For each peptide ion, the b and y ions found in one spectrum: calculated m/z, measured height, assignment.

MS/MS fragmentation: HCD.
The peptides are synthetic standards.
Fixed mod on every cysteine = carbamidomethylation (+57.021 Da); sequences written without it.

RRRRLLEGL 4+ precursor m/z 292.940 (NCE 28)
132.10; 24% y1
157.11; 7% b2(2+)
209.14; 20% b4(3+)
246.84; 10% b5(3+)
284.53; 11% b6(3+)
313.21; 20% b2
327.55; 97% b7(3+)
346.55; 100% b8(3+)
490.81; 11% b7(2+)

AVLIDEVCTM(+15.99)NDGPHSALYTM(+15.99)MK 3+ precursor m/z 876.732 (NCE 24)
147.11; 4% y1
171.11; 31% b2
284.20; 67% b3
397.28; 14% b4
526.24; 4% y4
597.79; 3% y10(2+)
626.30; 12% y11(2+)
641.35; 7% b6
740.42; 8% b7
740.83; 8% y13(2+)
802.38; 3% y6
814.35; 13% y14(2+)
864.87; 27% y15(2+)
873.42; 4% y7
944.89; 59% y16(2+)
960.45; 5% y8
994.42; 35% y17(2+)
1058.94; 25% y18(2+)
1116.46; 100% y19(2+)
1173.00; 35% y20(2+)
1229.54; 14% y21(2+)
1251.59; 8% y11

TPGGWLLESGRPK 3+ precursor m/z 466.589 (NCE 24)
147.11; 11% y1
199.11; 21% b2
244.17; 5% y2
256.13; 2% b3
272.66; 24% y5(2+)
337.19; 22% y6(2+)
393.73; 18% y7(2+)
450.27; 5% y8(2+)
499.23; 7% b5
543.31; 7% y9(2+)
544.32; 64% y5
571.82; 14% y10(2+)
577.80; 4% b11(2+)
600.33; 100% y11(2+)
612.31; 63% b6
648.86; 65% y12(2+)
673.36; 66% y6
725.40; 21% b7
786.45; 9% y7
854.44; 6% b8

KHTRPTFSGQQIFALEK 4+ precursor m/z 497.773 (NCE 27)
147.11; 9% y1
266.16; 1% b2
276.16; 8% y2
304.18; 8% y5(2+)
338.18; 1% b9(3+)
360.72; 1% y6(2+)
380.87; 17% b10(3+)
389.24; 13% y3
423.55; 5% b11(3+)
424.75; 1% y7(2+)
434.74; 4% b7(2+)
460.28; 28% y4
461.25; 6% b12(3+)
478.26; 8% b8(2+)
506.77; 27% b9(2+)
523.31; 1% b4
541.29; 1% y14(3+)
570.80; 67% b10(2+)
607.34; 100% y5
614.66; 1% b16(3+)
620.66; 4% y16(3+)
634.83; 94% b11(2+)
691.37; 14% b12(2+)
720.43; 22% y6
733.39; 1% y13(2+)
764.90; 2% b13(2+)
800.42; 1% b14(2+)
848.49; 5% y7
1140.59; 1% b10

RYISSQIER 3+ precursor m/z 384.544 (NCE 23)
175.12; 73% y1
304.16; 54% y2
304.16; 54% b5(2+)
320.17; 34% b2
360.19; 28% y6(2+)
417.25; 100% y3
433.26; 61% b3
498.26; 22% y8(2+)
520.29; 54% b4
545.30; 35% y4
607.32; 31% b5
735.38; 34% b6

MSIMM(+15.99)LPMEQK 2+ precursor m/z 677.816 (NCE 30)
147.11; 25% y1
219.08; 24% b2
275.17; 11% y2
332.16; 17% b3
404.21; 5% y3
512.24; 14% y8(2+)
535.25; 4% y4
568.78; 4% y9(2+)
632.31; 100% y5
745.39; 35% y6
892.43; 42% y7
1023.47; 44% y8
1136.55; 5% y9
1223.58; 5% y10

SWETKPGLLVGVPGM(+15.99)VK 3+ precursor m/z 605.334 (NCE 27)
147.11; 3% y1
246.18; 1% y2
274.12; 50% b2
274.15; 22% y5(2+)
323.68; 2% y6(2+)
365.18; 2% b6(2+)
393.22; 1% y3
401.73; 2% y8(2+)
403.16; 7% b3
450.23; 5% b8(2+)
450.24; 5% y4
504.21; 5% b4
506.78; 6% b9(2+)
543.32; 1% y11(2+)
547.29; 100% y5
556.31; 2% b10(2+)
584.82; 4% b11(2+)
591.85; 4% y12(2+)
632.30; 2% b5
646.36; 7% y6
655.90; 4% y13(2+)
703.38; 47% y7
706.42; 10% y14(2+)
729.36; 4% b6
770.94; 27% y15(2+)
786.38; 1% b7
802.45; 14% y8
899.46; 10% b8
915.53; 2% y9
1012.55; 15% b9
1111.61; 1% b10
1168.64; 7% b11
1182.69; 4% y12
1267.70; 1% b12

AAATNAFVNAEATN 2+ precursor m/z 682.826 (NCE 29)
133.06; 100% y1
143.08; 12% b2
214.12; 11% b3
234.11; 100% y2
305.15; 21% y3
429.21; 17% b5
500.25; 17% b6
647.31; 19% b7
718.34; 15% y7
746.38; 12% b8
860.43; 10% b9
931.46; 20% b10

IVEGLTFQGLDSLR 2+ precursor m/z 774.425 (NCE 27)
175.12; 6% y1
213.16; 53% b2
288.20; 3% y2
342.20; 12% b3
375.24; 14% y3
394.72; 1% y7(2+)
399.22; 27% b4
468.25; 2% y8(2+)
490.26; 16% y4
512.31; 11% b5
518.77; 4% y9(2+)
575.32; 3% y10(2+)
603.35; 7% y5
603.83; 2% y11(2+)
613.36; 7% b6
660.37; 56% y6
668.35; 16% y12(2+)
717.88; 6% y13(2+)
760.42; 3% b7
788.43; 38% y7
888.48; 4% b8
935.49; 61% y8
945.50; 2% b9
1036.54; 100% y9
1058.59; 1% b10
1149.63; 12% y10
1173.61; 1% b11
1206.65; 44% y11
1335.69; 55% y12
1434.76; 3% y13

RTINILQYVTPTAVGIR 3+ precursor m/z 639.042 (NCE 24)
175.12; 4% y1
299.69; 4% b5(2+)
345.22; 3% y3
356.23; 17% b6(2+)
357.22; 30% y7(2+)
407.74; 30% y8(2+)
420.26; 17% b7(2+)
444.29; 3% y4
485.28; 5% b4
501.79; 47% b8(2+)
515.33; 3% y5
538.81; 5% y10(2+)
551.32; 22% b9(2+)
598.37; 31% b5
601.85; 41% b10(2+)
711.45; 25% b6
713.43; 100% y7
814.46; 85% b15(2+)
814.48; 85% y8
839.51; 50% b7
913.55; 23% y9
1002.57; 34% b8
1076.61; 19% y10
1101.64; 13% b9
1202.69; 8% b10
1204.67; 6% y11

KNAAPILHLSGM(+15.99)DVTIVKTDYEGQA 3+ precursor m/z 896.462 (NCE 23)
218.11; 11% y2
275.14; 23% y3
385.22; 26% b4
404.18; 7% y4
423.25; 40% b8(2+)
479.80; 28% b9(2+)
523.31; 16% b10(2+)
567.24; 12% y5
625.34; 24% b12(2+)
682.85; 30% b13(2+)
708.44; 13% b7
732.39; 100% b14(2+)
782.91; 41% b15(2+)
839.45; 65% b16(2+)
845.50; 9% b8
888.99; 55% b17(2+)
911.41; 29% y8
921.94; 12% y17(2+)
990.47; 16% y18(2+)
1010.48; 33% y9
1061.07; 14% b20(2+)
1123.56; 19% y10
1142.60; 18% b21(2+)
1152.08; 34% y21(2+)
1187.60; 11% y22(2+)
1207.13; 28% b22(2+)
1223.12; 24% y23(2+)
1224.61; 34% y11
1235.64; 15% b23(2+)
1280.14; 33% y24(2+)

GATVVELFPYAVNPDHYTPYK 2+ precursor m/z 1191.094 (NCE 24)
230.11; 4% b3
310.18; 1% y2
329.18; 10% b4
407.23; 21% y3
428.25; 8% b5
508.28; 8% y4
557.29; 15% b6
670.38; 31% b7
782.88; 5% y13(2+)
808.40; 9% y6
817.45; 34% b8
856.41; 5% y14(2+)
912.95; 6% y15(2+)
914.50; 1% b9
977.47; 5% y16(2+)
1020.48; 13% y8
1027.01; 4% y17(2+)
1076.54; 1% y18(2+)
1077.56; 2% b10
1118.04; 1% b20(2+)
1127.06; 2% y19(2+)
1134.52; 16% y9
1148.60; 3% b11
1233.59; 8% y10
1247.67; 4% b12
1304.63; 8% y11
1467.69; 4% y12
1564.74; 100% y13
1710.85; 1% b16
1711.81; 29% y14
1824.90; 7% y15
1873.91; 2% b17
1953.94; 5% y16
1974.96; 4% b18